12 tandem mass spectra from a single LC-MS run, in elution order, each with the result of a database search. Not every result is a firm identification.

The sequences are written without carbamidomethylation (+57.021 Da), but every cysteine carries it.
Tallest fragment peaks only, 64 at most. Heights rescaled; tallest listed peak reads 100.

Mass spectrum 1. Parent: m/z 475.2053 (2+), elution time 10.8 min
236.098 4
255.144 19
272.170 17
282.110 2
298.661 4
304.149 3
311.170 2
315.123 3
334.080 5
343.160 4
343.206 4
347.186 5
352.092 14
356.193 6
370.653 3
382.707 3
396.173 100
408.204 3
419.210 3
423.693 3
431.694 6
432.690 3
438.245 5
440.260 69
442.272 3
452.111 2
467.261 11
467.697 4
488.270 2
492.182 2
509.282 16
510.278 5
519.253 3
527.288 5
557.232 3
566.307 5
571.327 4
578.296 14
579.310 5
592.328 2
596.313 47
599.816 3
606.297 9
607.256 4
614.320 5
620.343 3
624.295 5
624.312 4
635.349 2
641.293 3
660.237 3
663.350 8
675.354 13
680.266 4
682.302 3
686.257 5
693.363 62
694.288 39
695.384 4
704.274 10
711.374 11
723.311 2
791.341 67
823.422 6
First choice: SAPSS(+79.97)PAPR - near certain, 98%
Modified residues: phosphorylation on S5 | Elemental formula: C36H61N12O16P | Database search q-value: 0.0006
Marked peaks: 396.173 y7(2+); 440.260 y4; 791.341 y7; 693.363 y7-H3PO4; 596.313 y6-H3PO4; 694.288 y6; 255.144 y2-NH3; 272.170 y2; 509.282 y5-H3PO4; 352.092 internal-PSS(+79.97); 431.694 y8(2+); 347.186 y7-H3PO4(2+); 334.080 internal-PSS(+79.97)-H2O; 607.256 y5; 298.661 y6-H3PO4(2+); 343.160 b4; 343.206 y3; 660.237 b7-H2O; 382.707 y8-H3PO4(2+)

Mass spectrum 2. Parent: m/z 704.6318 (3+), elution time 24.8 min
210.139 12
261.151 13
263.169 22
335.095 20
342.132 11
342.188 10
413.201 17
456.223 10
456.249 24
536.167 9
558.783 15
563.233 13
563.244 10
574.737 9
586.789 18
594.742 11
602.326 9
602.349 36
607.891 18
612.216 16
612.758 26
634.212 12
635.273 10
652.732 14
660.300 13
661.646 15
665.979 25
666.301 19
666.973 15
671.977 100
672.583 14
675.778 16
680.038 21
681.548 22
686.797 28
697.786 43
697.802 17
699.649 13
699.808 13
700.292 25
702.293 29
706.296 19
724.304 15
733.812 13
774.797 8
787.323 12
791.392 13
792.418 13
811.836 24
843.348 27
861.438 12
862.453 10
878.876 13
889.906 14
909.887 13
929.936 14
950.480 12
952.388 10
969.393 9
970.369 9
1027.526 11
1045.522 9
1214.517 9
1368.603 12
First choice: HVSTSSDEGS(+79.97)PSASTPMINK - likely, 75%; alternatively HVSTSSDEGSPS(+79.97)ASTPMINK - long shot, 5%
The peaks do not settle the modification site.
Marked peaks for the first candidate: 612.758 b13-H3PO4(2+); 652.732 b13-H2O(2+); 261.151 y2; 861.438 y8; 635.273 y12(2+); 456.223 internal-PMIN; 1045.522 y10; 602.326 y5

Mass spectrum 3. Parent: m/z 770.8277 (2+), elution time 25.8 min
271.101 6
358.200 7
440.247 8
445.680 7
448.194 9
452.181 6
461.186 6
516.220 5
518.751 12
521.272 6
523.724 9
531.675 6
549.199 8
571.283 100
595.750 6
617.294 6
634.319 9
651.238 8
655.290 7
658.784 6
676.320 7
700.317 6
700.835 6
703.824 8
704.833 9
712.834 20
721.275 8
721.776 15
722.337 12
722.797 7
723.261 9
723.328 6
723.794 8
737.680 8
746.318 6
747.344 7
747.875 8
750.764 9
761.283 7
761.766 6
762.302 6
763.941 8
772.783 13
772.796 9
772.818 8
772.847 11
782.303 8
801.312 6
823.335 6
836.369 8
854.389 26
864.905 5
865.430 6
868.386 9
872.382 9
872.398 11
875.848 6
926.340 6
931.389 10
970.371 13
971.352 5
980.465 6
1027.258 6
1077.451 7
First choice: TSSSTS(+79.97)PLEPPSDR - toss-up, 50%
Marked peaks: 571.283 y5; 970.371 b9; 872.398 b9-H3PO4; 1077.451 y9; 762.302 prec-NH3(2+); 700.317 y6; 823.335 b8-H2O

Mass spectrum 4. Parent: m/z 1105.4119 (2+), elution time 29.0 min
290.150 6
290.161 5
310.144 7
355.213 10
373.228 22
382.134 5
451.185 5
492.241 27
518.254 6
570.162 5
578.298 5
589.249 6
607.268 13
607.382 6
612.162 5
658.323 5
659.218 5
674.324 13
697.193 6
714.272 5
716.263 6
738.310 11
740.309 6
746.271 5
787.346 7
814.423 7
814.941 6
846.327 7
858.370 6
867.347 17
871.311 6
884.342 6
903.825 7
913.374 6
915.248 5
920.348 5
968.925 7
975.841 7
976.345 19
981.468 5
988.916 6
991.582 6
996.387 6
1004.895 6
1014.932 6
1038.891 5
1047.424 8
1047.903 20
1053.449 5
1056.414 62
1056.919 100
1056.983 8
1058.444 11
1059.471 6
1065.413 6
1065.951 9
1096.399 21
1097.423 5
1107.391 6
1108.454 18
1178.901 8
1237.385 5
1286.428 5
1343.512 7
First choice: KMLGEDS(+79.97)DEEEEMDTSER - near certain, 99%
Modified residues: phosphorylation on S7 | Elemental formula: C82H133N22O43PS2 | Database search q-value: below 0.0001
Marked peaks: 1056.919 prec-H3PO4(2+)+i; 1056.414 prec-H3PO4(2+); 492.241 y4; 373.228 b3; 1096.399 prec-H2O(2+); 867.347 y7; 674.324 b6; 607.268 y5; 738.310 y6; 355.213 b3-H2O; 975.841 y16(2+); 858.370 b8-H3PO4; 589.249 y5-H2O; 996.387 y8

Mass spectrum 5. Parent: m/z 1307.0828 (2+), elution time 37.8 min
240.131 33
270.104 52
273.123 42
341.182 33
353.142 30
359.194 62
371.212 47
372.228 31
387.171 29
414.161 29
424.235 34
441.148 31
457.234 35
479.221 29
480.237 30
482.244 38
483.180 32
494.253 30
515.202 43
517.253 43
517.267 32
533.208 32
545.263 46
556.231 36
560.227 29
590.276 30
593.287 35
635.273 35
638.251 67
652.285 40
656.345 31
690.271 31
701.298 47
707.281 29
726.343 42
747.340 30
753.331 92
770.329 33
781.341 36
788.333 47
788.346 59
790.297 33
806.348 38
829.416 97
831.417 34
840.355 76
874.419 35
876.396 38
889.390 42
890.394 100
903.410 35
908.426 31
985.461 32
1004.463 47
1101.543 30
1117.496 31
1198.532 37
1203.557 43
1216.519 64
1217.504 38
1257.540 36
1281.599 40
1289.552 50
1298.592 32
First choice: VTGTEGSSSTLVDYTSTSSTGGS(+79.97)PVR - very likely, 85%
Modified residues: phosphorylation on S23 | Elemental formula: C103H170N29O48P | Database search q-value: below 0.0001
Marked peaks: 829.416 y9-H3PO4; 753.331 y7; 840.355 y8; 1216.519 y12; 359.194 b4; 788.346 b9-H2O; 701.298 b8-H2O; 788.333 y15-H2O(2+); 545.263 b6; 889.390 b10-H2O; 1281.599 y13-H3PO4; 652.285 y6; 806.348 b9; 1198.532 y12-H2O; 1257.540 y25(2+); 341.182 b4-H2O; 240.131 b3-H2O; 1298.592 prec-NH3(2+); 1101.543 b12-H2O

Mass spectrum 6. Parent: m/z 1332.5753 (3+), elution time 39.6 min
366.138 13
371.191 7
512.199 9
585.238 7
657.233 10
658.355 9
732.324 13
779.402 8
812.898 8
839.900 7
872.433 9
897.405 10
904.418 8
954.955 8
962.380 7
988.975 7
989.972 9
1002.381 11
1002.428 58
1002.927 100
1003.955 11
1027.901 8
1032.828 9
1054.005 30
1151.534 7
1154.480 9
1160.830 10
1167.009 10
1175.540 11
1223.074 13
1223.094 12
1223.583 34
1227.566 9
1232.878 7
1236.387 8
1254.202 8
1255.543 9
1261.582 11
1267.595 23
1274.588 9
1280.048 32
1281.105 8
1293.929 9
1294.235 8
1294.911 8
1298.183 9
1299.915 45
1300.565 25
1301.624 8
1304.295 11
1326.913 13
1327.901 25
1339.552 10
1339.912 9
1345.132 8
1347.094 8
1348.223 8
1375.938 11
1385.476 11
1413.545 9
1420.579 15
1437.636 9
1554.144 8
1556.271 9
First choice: S(+79.97)GSALLQS(+79.97)QSSTEDPKDEPAELKPDSEDLSSQSSASK - long shot, 15%; alternatively S(+79.97)GSALLQSQS(+79.97)STEDPKDEPAELKPDSEDLSSQSSASK - long shot, 10%; alternatively S(+79.97)GSALLQSQSS(+79.97)TEDPKDEPAELKPDSEDLSSQSSASK - long shot, 5%; alternatively S(+79.97)GS(+79.97)ALLQSQSSTEDPKDEPAELKPDSEDLSSQSSASK - long shot, 5%
The peaks do not settle the modification site.
Marked peaks for the first candidate: 1299.915 prec-H3PO4(3+); 1280.048 b23(2+); 1420.579 y14-NH3; 1326.913 prec-NH3(3+); 1223.094 y23(2+); 1002.381 b18-NH3(2+); 1167.009 b22-H3PO4(2+); 1437.636 y14; 1345.132 y25(2+); 904.418 y17(2+); 839.900 y16(2+)

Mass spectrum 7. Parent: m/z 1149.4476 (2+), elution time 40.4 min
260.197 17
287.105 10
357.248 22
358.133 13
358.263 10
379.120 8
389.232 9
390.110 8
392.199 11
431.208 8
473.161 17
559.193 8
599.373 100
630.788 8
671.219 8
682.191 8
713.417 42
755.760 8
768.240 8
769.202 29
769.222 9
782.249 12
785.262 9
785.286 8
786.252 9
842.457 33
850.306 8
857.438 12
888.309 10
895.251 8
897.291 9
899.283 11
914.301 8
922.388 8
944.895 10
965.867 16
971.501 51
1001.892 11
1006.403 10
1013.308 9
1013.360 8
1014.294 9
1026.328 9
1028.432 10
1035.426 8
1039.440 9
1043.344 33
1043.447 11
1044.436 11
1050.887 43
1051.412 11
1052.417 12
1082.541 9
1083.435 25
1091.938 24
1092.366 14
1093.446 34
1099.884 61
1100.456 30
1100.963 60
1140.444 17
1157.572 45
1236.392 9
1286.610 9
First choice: NGGEDT(+79.97)DNEEGEEENPLEIK - near certain, 99%
Modified residues: phosphorylation on T6 | Elemental formula: C88H137N24O46P | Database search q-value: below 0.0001
Marked peaks: 599.373 y5; 1100.963 prec-H3PO4(2+)+i; 971.501 y8; 1157.572 y10; 713.417 y6; 1043.344 b10-H3PO4; 842.457 y7; 1100.456 prec-H3PO4(2+); 769.202 b7; 1083.435 y19-H2O(2+); 1140.444 prec-H2O(2+); 473.161 b5; 260.197 y2; 358.133 b4; 1043.447 y19-H3PO4(2+); 785.262 b8-H3PO4; 1082.541 y9-H2O; 1286.610 y11; 914.301 b9-H3PO4; 671.219 b7-H3PO4

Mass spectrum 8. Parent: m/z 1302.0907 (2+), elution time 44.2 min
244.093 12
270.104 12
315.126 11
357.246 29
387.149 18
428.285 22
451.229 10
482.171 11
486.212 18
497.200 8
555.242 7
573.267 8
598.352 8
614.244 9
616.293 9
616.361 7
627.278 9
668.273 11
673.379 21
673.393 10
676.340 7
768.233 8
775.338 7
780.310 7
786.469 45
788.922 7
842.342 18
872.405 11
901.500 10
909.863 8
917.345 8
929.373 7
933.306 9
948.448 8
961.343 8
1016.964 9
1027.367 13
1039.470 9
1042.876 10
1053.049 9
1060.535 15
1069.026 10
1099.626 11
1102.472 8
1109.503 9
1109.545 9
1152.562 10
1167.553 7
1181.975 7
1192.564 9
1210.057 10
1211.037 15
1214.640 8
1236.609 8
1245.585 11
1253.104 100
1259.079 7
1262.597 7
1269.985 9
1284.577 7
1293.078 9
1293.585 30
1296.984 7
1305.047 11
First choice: SPSDVSASES(+79.97)PQHDVVDLGSTAPLK - likely, 80%; alternatively SPSDVS(+79.97)ASESPQHDVVDLGSTAPLK - long shot, 10%; alternatively SPSDVSAS(+79.97)ESPQHDVVDLGSTAPLK - long shot, 5%
The peaks do not settle the modification site.
Marked peaks for the first candidate: 1253.104 prec-H3PO4(2+); 786.469 y8; 1293.585 prec-NH3(2+); 357.246 y3; 428.285 y4; 842.342 b9-H2O; 387.149 b4; 486.212 b5; 1027.367 b10; 1099.626 y11; 872.405 y16(2+); 673.393 y7; 901.500 y9; 1210.057 y23(2+); 451.229 internal-HDVV; 1293.078 prec-H2O(2+); 1039.470 b21-H3PO4(2+); 598.352 y6-H2O; 1214.640 y12; 676.340 internal-PQHDVV; 616.361 y6; 929.373 b10-H3PO4; 788.922 y15(2+); 555.242 b6-H2O

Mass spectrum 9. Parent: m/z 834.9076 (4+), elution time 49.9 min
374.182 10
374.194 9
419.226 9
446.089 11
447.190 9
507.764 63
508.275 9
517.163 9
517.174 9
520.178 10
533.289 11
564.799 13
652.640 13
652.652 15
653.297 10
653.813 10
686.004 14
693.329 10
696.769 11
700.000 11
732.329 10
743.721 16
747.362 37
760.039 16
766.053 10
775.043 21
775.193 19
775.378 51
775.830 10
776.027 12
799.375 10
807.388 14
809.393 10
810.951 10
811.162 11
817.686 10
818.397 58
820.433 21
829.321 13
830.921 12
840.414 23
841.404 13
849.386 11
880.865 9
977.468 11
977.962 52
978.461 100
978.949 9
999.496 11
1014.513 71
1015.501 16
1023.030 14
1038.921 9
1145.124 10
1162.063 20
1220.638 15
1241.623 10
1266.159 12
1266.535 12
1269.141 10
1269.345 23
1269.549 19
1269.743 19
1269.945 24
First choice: RLDS(+79.97)CGKPGELGLPHPLSTGGLPVASEDGALR - very likely, 90%
Modified residues: phosphorylation on S4 | Elemental formula: C139H231N42O49PS | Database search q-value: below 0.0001
Marked peaks: 1014.513 y10; 507.764 y10(2+); 818.397 y8; 775.378 b22(3+)+i; 747.362 y7; 840.414 b24(3+); 820.433 y17(2+); 775.043 b22(3+); 1162.063 b22(2+); 1220.638 y25(2+); 807.388 b23(3+); 849.386 b15(2+); 999.496 b19-H3PO4(2+); 799.375 b7-H3PO4; 1241.623 y13; 732.329 b13(2+); 374.182 y7(2+)

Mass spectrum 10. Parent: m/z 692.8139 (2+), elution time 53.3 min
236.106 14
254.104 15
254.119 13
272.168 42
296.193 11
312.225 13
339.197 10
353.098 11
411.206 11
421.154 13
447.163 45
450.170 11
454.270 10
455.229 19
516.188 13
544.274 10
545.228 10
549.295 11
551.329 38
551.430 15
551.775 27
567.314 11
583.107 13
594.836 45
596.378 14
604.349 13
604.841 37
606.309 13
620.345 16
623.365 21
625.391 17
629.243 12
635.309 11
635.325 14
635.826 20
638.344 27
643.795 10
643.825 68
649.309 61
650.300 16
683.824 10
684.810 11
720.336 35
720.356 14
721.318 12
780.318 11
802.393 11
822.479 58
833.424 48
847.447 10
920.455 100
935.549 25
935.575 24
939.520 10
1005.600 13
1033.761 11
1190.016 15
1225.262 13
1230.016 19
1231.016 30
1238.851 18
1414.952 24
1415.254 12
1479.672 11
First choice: S(+79.97)PSLSLAPLS(+79.97)PR - very likely, 95%; alternatively SPS(+79.97)LSLAPLS(+79.97)PR - long shot, 5%
The peaks do not settle the modification site.
Modified residues: phosphorylation on S1 and phosphorylation on S10 | Elemental formula: C54H95N15O23P2 | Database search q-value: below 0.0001
Marked peaks for the first candidate: 920.455 y8; 643.825 prec-H3PO4(2+); 649.309 y5; 822.479 y8-H3PO4; 833.424 y7; 447.163 b4-H2O; 272.168 y2; 551.329 y5-H3PO4; 720.336 y6; 551.775 y10-H2O(2+); 638.344 b7-H3PO4; 935.575 y9-H3PO4; 421.154 y3-H2O; 567.314 b6-H3PO4; 683.824 prec-H2O(2+); 454.270 y4-H3PO4

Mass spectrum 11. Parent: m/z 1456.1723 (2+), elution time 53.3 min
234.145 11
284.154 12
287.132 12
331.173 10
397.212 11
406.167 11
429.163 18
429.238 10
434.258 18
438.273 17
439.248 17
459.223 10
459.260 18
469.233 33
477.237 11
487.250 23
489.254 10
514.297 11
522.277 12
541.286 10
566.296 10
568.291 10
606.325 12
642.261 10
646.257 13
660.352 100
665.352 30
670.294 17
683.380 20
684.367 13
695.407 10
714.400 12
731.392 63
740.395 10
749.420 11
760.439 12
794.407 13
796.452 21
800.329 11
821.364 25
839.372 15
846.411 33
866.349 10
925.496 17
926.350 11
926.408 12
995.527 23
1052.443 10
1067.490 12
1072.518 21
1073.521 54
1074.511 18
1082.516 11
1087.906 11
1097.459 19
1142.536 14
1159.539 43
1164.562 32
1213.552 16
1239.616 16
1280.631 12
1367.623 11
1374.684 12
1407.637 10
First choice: SLGTGAPVIES(+79.97)PYGETISPEDAPESISK - likely, 65%; alternatively SLGTGAPVIESPYGET(+79.97)ISPEDAPESISK - long shot, 15%
The peaks do not settle the modification site.
Marked peaks for the first candidate: 660.352 y6; 731.392 y7; 1159.539 y11; 846.411 y8; 469.233 b6-H2O; 665.352 b8-H2O; 487.250 b6; 1072.518 y10; 796.452 b9; 683.380 b8; 434.258 y4; 429.163 internal-SPED; 925.496 b10; 1142.536 y11-NH3; 287.132 internal-GTGA; 234.145 y2; 566.296 b7-H2O

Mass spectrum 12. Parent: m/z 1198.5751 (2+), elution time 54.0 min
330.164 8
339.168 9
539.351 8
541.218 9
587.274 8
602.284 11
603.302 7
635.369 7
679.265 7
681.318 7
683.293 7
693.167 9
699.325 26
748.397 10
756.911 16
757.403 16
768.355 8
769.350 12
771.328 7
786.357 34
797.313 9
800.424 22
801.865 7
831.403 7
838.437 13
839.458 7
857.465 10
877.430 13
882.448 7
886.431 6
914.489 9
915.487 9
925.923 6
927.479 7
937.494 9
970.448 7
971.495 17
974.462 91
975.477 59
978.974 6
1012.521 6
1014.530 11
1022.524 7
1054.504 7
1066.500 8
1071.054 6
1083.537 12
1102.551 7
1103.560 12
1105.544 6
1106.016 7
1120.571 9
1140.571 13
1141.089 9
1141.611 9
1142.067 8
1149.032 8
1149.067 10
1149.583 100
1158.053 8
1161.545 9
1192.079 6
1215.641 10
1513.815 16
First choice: S(+79.97)VSTDNLSPSLLKPFQEGPSGR - likely, 70%; alternatively SVS(+79.97)TDNLSPSLLKPFQEGPSGR - long shot, 10%; alternatively SVST(+79.97)DNLSPSLLKPFQEGPSGR - long shot, 10%
The peaks do not settle the modification site.
Marked peaks for the first candidate: 1149.583 prec-H3PO4(2+); 974.462 y9; 786.357 b8-H3PO4; 699.325 b7-H3PO4; 800.424 y15(2+); 971.495 y18(2+); 756.911 y14(2+); 877.430 y8; 1083.537 b11-H3PO4; 602.284 y6; 748.397 y14-NH3(2+); 1215.641 y11; 797.313 b7; 539.351 internal-PSLLK; 1102.551 y10; 970.448 b10-H3PO4

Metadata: Sample: Homo sapiens. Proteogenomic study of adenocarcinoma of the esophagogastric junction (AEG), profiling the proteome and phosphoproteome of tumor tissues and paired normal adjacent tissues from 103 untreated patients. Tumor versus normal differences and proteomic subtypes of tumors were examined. Digest: trypsin. Source instrument: autoflex.